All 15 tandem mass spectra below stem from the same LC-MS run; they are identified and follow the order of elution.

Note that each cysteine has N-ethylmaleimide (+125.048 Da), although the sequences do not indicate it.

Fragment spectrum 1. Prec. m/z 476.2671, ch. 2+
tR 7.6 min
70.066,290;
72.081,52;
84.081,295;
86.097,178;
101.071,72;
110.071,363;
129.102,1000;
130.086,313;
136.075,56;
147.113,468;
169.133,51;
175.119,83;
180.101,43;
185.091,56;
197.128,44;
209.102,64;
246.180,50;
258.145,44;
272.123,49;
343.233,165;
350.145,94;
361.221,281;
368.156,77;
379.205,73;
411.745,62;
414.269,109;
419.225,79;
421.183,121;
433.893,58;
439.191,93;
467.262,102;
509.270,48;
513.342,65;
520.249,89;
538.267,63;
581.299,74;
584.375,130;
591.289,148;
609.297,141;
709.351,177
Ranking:
1. ETHAVAPVK | 99%
Modified residues: none; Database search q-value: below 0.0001; Protein: Hexokinase-2 (Hk2, P27881); Species: Rattus norvegicus
What each peak is: 129.102 (y1-H2O), 147.113 (y1), 110.071 (H immonium), 130.086 (y1-NH3), 84.081 (K-NH3 immonium), 70.066 (P immonium), 361.221 (y7^2), 343.233 (y3), 591.289 (b6-H2O), 609.297 (b6), 584.375 (y6), 421.183 (b4-H2O), 414.269 (y4), 467.262 (precursor-H2O^2), 350.145 (b3-H2O), 439.191 (b4), 520.249 (b5-H2O), 368.156 (b3), 581.299 (a6), 379.205 (HAVA internal), 513.342 (y5), 209.102 (HA internal), 538.267 (b5), 411.745 (y8^2), 72.081 (V immonium), 169.133 (PV-CO internal), 246.180 (y2), 197.128 (PV internal)

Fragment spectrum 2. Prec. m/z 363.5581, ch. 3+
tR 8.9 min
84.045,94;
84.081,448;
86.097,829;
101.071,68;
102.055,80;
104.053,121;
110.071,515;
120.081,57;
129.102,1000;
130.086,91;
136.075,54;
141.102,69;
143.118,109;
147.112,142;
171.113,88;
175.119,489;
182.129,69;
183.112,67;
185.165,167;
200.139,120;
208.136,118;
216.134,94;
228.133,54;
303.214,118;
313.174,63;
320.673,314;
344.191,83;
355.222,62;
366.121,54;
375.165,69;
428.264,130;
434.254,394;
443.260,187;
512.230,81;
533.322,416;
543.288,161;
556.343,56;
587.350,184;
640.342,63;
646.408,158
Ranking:
1. SKQVIVMKR | 99%
Modified residues: none; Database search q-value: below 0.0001; Protein: proton-translocating NAD(P)(+) transhydrogenase (Nnt, A0A8I6A0P0); Species: Rattus norvegicus
What each peak is: 86.097 (L/I immonium), 175.119 (y1), 84.081 (K-NH3 immonium), 533.322 (y4), 434.254 (y3), 443.260 (b4), 646.408 (y5), 104.053 (M immonium), 303.214 (y2), 216.134 (b2), 84.045 (Q-NH3 immonium), 344.191 (b3), 101.071 (Q immonium), 556.343 (b5)

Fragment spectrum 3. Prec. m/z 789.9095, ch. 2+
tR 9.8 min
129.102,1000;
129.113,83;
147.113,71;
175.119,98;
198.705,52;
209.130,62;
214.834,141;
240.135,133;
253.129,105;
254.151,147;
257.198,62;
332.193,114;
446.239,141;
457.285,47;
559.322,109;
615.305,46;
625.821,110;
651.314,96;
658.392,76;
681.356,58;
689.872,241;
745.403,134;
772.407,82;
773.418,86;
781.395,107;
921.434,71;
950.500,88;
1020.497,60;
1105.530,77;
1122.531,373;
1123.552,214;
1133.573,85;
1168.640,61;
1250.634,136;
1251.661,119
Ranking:
1. AEKKGDEYVINGQK | 99%
Modified residues: none; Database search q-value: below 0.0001; Protein: Medium-chain specific acyl-CoA dehydrogenase, mitochondrial (Acadm, P08503); Species: Rattus norvegicus
What each peak is: 129.102 (y1-H2O), 1122.531 (y10), 689.872 (y12^2), 446.239 (y4), 1250.634 (y11), 332.193 (y3), 625.821 (y11^2), 559.322 (y5), 781.395 (precursor-NH3^2), 950.500 (y8), 1133.573 (b10), 1105.530 (y10-NH3), 658.392 (y6), 147.113 (y1), 921.434 (b8), 257.198 (KK internal), 1020.497 (b9), 681.356 (y12-NH3^2), 457.285 (b4), 615.305 (b11-H2O^2)

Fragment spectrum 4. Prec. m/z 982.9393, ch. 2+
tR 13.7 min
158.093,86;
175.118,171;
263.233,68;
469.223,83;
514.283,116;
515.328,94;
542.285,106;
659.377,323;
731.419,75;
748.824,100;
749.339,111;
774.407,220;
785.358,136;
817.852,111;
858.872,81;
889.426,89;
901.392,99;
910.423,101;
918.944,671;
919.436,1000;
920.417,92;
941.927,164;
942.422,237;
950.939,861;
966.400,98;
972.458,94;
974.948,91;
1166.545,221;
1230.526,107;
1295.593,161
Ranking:
1. AIM(ox)HHEGHM(ox)DDGLNLSR | 90%
Modified residues: oxidation on M3 and oxidation on M9; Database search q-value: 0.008; Protein: Ryanodine receptor 2 (Ryr2, B0LPN4); Species: Rattus norvegicus
What each peak is: 950.939 (precursor-CH4SO^2), 659.377 (y6), 1166.545 (y11-CH4SO), 774.407 (y7), 175.118 (y1), 1295.593 (y12-CH4SO), 1230.526 (y11), 748.824 (y13^2), 889.426 (y8), 158.093 (y1-NH3), 469.223 (b4)

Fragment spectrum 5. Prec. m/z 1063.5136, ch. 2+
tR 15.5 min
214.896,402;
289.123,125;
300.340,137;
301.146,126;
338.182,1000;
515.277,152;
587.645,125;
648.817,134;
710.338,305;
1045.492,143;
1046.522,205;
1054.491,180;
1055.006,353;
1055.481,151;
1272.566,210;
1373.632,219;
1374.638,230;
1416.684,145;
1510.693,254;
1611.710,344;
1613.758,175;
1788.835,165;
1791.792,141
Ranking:
1. SGEKITHTGQVYDEKDYR | 90%
Modified residues: none; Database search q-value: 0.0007; Protein: NADH dehydrogenase [ubiquinone] iron-sulfur protein 6, mitochondrial (Ndufs6, D3ZCZ9); Species: Rattus norvegicus
What each peak is: 338.182 (y2), 1055.006 (precursor-NH3^2), 1611.710 (y13), 710.338 (y5), 1510.693 (y12), 1374.638 (y11+i), 1373.632 (y11), 1272.566 (y10), 1054.491 (precursor-H2O^2), 1788.835 (b16), 515.277 (b5), 1416.684 (b13)

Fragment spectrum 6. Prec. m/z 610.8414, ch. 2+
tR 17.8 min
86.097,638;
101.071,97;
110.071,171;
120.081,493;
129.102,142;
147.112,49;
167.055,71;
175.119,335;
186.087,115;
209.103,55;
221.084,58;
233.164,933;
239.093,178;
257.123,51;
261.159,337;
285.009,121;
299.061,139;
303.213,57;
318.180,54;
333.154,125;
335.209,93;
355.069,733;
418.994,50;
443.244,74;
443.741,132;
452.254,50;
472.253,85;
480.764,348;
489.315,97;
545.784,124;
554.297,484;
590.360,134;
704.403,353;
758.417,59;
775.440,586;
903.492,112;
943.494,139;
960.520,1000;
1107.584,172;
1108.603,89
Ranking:
1. IFGQANTSVKR | 99%
Modified residues: none; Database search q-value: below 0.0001; Protein: Long-chain-fatty-acid--CoA ligase 1 (Acsl1, P18163); Species: Rattus norvegicus
What each peak is: 960.520 (y9), 233.164 (a2), 86.097 (L/I immonium), 775.440 (y7), 120.081 (F immonium), 554.297 (y10^2), 704.403 (y6), 480.764 (y9^2), 261.159 (b2), 175.119 (y1), 1107.584 (y10), 943.494 (y9-NH3), 590.360 (y5), 443.741 (y8-NH3^2), 333.154 (FGQ internal), 545.784 (y10-NH3^2), 186.087 (GQ internal), 903.492 (y8), 101.071 (Q immonium), 489.315 (y4), 472.253 (y9-NH3^2), 443.244 (y8-H2O^2), 758.417 (y7-NH3), 303.213 (y2), 318.180 (b3), 257.123 (GQA internal), 452.254 (y8^2)

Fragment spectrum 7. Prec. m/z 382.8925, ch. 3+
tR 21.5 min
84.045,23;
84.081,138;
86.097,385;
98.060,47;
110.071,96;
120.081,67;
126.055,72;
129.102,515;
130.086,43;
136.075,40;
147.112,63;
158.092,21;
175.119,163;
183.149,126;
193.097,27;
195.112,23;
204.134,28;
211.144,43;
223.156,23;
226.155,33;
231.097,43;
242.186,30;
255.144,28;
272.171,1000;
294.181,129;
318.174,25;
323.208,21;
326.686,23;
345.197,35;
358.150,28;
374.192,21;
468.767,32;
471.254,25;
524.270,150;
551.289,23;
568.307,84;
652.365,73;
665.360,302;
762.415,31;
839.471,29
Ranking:
1. LPPPKLNDPR | 90%
Modified residues: none; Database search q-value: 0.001; Protein: NADH dehydrogenase [ubiquinone] 1 subunit C2 (Ndufc2, A6I691); Species: Rattus norvegicus
What each peak is: 272.171 (y2), 86.097 (L/I immonium), 665.360 (PPKLND internal), 175.119 (y1), 84.081 (K-NH3 immonium), 183.149 (a2), 568.307 (PKLND internal), 211.144 (b2), 345.197 (y9^3), 226.155 (PK internal), 468.767 (y8^2), 242.186 (KL internal), 839.471 (y7), 255.144 (y2-NH3), 471.254 (KLND internal), 195.112 (PP internal), 323.208 (PPK internal), 158.092 (y1-NH3)

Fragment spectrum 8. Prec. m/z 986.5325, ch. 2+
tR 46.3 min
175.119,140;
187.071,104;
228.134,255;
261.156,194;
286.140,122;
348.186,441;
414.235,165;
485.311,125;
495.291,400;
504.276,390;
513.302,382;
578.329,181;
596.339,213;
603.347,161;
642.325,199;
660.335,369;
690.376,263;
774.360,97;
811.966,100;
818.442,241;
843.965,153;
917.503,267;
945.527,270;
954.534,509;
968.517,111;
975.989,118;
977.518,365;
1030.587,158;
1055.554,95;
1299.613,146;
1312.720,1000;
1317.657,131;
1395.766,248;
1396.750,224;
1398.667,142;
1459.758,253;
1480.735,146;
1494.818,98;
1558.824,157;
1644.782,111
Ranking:
1. EGVKVM(ox)PNAIVQSVGVSGGK | 99%
Modified residues: oxidation on M6; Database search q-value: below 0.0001; Protein: Apoptosis-inducing factor 1, mitochondrial (Aifm1, Q9JM53); Species: Rattus norvegicus
What each peak is: 1312.720 (y14), 954.534 (precursor-CH4SO^2), 348.186 (y4), 495.291 (b5-H2O), 504.276 (y6), 513.302 (b5), 660.335 (b6), 977.518 (precursor-H2O^2), 917.503 (y10), 690.376 (y8), 228.134 (VQ internal), 1459.758 (y15), 1395.766 (y15-CH4SO), 818.442 (y9), 596.339 (b6-CH4SO), 642.325 (b6-H2O), 261.156 (y3), 414.235 (b4), 603.347 (y7), 1030.587 (y11), 1558.824 (y16), 843.965 (y17^2), 485.311 (a5), 286.140 (b3), 187.071 (b2), 811.966 (y17-CH4SO^2), 1494.818 (y16-CH4SO), 1055.554 (b10)

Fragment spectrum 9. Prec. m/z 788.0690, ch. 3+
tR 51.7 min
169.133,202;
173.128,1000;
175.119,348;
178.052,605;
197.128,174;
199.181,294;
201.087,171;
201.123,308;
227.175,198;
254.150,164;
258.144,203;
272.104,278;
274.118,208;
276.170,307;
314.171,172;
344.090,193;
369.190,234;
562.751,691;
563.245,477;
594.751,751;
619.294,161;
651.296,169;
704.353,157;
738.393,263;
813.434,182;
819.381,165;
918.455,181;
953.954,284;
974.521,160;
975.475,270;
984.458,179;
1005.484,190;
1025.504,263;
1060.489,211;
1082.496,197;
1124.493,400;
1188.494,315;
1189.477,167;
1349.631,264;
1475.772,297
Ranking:
1. EAIVNSCVFVHQTLHQANAR | 90%
Modified residues: only the fixed ones; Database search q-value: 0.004
What each peak is: 175.119 (y1), 975.475 (y16^2), 918.455 (y15^2), 314.171 (b3), 201.087 (b2)

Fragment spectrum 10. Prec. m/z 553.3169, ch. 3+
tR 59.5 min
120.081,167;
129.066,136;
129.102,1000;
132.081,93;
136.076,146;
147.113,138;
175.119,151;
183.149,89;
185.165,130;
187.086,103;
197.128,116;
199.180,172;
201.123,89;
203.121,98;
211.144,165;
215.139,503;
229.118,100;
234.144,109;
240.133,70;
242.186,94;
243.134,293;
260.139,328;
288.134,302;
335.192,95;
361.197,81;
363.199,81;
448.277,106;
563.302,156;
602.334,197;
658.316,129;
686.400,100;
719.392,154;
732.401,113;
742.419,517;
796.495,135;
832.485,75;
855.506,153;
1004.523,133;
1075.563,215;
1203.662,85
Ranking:
1. IEVIKAGDLGVDLTSK | 99%
Modified residues: none; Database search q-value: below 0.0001; Protein: Electron transfer flavoprotein subunit beta (Etfb, Q68FU3); Species: Rattus norvegicus
What each peak is: 129.102 (y1-H2O), 215.139 (a2), 243.134 (b2), 1075.563 (y11), 602.334 (y12^2), 563.302 (y5), 719.392 (y7), 147.113 (y1), 1004.523 (y10), 234.144 (y2), 448.277 (y4), 335.192 (y3), 1203.662 (y12), 832.485 (y8)

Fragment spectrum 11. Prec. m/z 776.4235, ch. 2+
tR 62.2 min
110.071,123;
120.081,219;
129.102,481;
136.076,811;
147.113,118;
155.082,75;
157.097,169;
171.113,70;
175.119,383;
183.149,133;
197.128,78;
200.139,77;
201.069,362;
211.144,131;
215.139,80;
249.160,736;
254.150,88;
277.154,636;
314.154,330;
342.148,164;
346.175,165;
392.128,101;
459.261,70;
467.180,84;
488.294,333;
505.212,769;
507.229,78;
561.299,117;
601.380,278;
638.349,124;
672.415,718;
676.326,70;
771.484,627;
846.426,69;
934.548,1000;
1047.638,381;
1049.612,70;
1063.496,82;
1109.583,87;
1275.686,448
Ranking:
1. LYCIYVAIGQKR | 99%
Modified residues: only the fixed ones; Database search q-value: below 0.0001
What each peak is: 934.548 (y8), 136.076 (Y immonium), 505.212 (b3), 249.160 (a2), 672.415 (y6), 277.154 (b2), 771.484 (y7), 1275.686 (y10), 175.119 (y1), 1047.638 (y9), 488.294 (y4), 314.154 (CI-CO internal), 601.380 (y5), 342.148 (CI internal), 638.349 (y10^2), 392.128 (YC internal), 459.261 (y8-NH3^2), 171.113 (VA internal)

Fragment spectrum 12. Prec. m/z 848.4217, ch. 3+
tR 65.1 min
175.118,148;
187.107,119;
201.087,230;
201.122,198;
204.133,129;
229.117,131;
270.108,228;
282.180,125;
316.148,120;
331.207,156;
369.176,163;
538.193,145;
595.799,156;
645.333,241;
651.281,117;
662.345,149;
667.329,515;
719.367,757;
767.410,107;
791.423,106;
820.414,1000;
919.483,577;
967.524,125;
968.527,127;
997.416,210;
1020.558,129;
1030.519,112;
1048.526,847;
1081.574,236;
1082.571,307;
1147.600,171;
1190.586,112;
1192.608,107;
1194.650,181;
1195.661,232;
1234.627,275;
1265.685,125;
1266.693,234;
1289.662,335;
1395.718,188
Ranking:
1. ALKPPCDLSMQSVEVTGTTEGVR | 90%
Modified residues: only the fixed ones; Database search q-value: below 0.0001; Protein: Long-chain-fatty-acid--CoA ligase 1 (Acsl1, P18163); Species: Rattus norvegicus
What each peak is: 820.414 (y8), 1048.526 (y10), 719.367 (y7), 919.483 (y9), 1234.627 (y12), 201.122 (LS internal), 1147.600 (y11), 331.207 (y3), 662.345 (y6), 175.118 (y1), 538.193 (PPCD internal), 229.117 (DL internal), 316.148 (DLS internal), 187.107 (SV internal), 651.281 (PPCDL internal), 1030.519 (y10-H2O)

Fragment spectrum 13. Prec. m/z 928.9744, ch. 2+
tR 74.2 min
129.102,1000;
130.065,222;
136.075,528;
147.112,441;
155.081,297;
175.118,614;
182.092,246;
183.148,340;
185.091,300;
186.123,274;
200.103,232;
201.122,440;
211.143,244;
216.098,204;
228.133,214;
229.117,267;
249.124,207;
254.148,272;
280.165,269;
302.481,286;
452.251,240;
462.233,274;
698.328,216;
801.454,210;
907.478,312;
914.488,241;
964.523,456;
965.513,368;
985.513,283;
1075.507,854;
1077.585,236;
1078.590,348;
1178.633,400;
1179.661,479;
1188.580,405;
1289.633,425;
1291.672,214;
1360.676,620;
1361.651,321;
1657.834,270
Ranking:
1. QAPSIATIGSTCDLNLK | 90%
Modified residues: only the fixed ones; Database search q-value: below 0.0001
What each peak is: 129.102 (y1-H2O), 1075.507 (y9), 1360.676 (y12), 147.112 (y1), 1289.633 (y11), 1188.580 (y10), 1657.834 (y15), 182.092 (b2-H2O), 200.103 (b2)

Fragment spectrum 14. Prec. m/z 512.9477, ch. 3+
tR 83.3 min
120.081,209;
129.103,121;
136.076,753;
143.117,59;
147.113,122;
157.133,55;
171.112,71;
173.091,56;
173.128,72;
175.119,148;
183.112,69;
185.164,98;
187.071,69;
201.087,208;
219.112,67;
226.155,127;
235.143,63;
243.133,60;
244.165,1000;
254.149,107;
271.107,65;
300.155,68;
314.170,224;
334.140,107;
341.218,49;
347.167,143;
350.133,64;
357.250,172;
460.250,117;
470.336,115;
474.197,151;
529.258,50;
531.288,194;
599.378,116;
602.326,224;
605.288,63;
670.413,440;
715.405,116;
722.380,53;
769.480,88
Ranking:
1. LSAFGEYVAEILPK | 99%
Modified residues: none; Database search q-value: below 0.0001
What each peak is: 244.165 (y2), 136.076 (Y immonium), 670.413 (y6), 314.170 (AEI internal), 120.081 (F immonium), 201.087 (AE internal), 531.288 (y9^2), 357.250 (y3), 226.155 (y2-H2O), 147.113 (y1), 129.103 (y1-H2O), 599.378 (y5), 470.336 (y4), 254.149 (b3-H2O), 334.140 (FGE internal), 769.480 (y7), 173.128 (a2), 171.112 (VA internal), 183.112 (b2-H2O), 187.071 (GE internal), 300.155 (VAE internal), 219.112 (AF internal), 350.133 (GEY internal), 605.288 (b6), 243.133 (EI internal), 143.117 (VA-CO internal), 173.091 (AE-CO internal)
Likely interfering peptide: VIQYFAVIAAIGDR [z=3] - 175.119 (y1), 341.218 (b3), 347.167 (y3), 460.250 (y4), 602.326 (y6), 715.405 (y7)

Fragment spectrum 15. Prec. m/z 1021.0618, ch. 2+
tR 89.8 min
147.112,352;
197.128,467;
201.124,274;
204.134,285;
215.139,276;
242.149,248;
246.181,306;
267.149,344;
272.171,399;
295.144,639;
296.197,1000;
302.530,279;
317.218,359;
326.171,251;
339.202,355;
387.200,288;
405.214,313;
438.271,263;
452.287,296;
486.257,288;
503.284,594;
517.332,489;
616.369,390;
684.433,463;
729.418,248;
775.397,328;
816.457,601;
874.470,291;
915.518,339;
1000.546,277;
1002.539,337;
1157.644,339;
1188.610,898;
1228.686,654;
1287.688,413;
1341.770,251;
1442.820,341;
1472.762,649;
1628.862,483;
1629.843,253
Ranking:
1. ITVVGVGQVGMACAISILGK | 99%
Modified residues: only the fixed ones; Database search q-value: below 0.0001; Protein: L-lactate dehydrogenase B chain (Ldhb, P42123); Species: Rattus norvegicus
What each peak is: 296.197 (b3-H2O), 1188.610 (y11), 1472.762 (y14), 517.332 (y5), 1628.862 (y16), 197.128 (b2-H2O), 684.433 (y7-NH3), 1287.688 (y12), 317.218 (y3), 147.112 (y1), 452.287 (b5-H2O), 204.134 (y2), 1000.546 (y9), 215.139 (b2), 201.124 (TV internal)
Likely interfering peptide: ACADITLAELVSGLEVVGR [z=2] - 816.457 (y8), 1157.644 (y11), 1228.686 (y12), 1341.770 (y13), 1442.820 (y14)

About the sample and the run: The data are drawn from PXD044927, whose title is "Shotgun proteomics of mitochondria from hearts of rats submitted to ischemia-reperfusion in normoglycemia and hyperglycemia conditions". The sample was prepared from Rattus norvegicus. Sample conditions: material: cardiac mitochondria; treatment: ex vivo ischemia-reperfusion; medium: hyperglycemic Krebs-Henseleit buffer. The protein sample was treated with trypsin for digestion. The instrument used was Q Exactive HF.